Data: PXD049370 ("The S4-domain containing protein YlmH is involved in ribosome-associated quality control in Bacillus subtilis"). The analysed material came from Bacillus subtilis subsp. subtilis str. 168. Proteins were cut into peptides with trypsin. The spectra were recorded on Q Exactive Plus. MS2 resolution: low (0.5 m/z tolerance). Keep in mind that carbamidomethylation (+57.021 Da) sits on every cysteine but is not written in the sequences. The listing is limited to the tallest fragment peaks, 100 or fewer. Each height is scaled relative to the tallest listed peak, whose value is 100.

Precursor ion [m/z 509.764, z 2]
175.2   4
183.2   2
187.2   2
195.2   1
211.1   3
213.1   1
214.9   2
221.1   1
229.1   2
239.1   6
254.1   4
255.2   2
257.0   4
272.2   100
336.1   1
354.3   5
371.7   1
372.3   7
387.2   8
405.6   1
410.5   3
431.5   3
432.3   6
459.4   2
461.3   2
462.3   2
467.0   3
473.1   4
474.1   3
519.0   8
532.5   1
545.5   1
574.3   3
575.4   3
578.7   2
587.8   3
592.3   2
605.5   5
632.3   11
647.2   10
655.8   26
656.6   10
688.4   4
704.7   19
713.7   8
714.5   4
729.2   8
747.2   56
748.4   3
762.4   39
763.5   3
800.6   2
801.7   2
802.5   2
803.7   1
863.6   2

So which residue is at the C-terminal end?
Residue: arginine (R).

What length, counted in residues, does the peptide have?
8 amino acid residues.

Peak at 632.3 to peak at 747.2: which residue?
Gap 114.9: aspartate (D), residue mass 115.0.

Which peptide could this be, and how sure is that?
* (ac)-LTDFLDPR 0.90

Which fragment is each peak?
y(1)	175.2
a(2)	229.1
b(2)-18	239.1
y(2)-18	254.1
b(2)	257.0
y(2)	272.2
b(3)-18	354.3
b(3)	372.3
y(3)	387.2
y(7)(2+)	432.3
b(4)	519.0
b(5)	632.3
y(5)	647.2
b(6)-18	729.2
b(6)	747.2
b(6)+i	748.4
y(6)	762.4
y(6)+i	763.5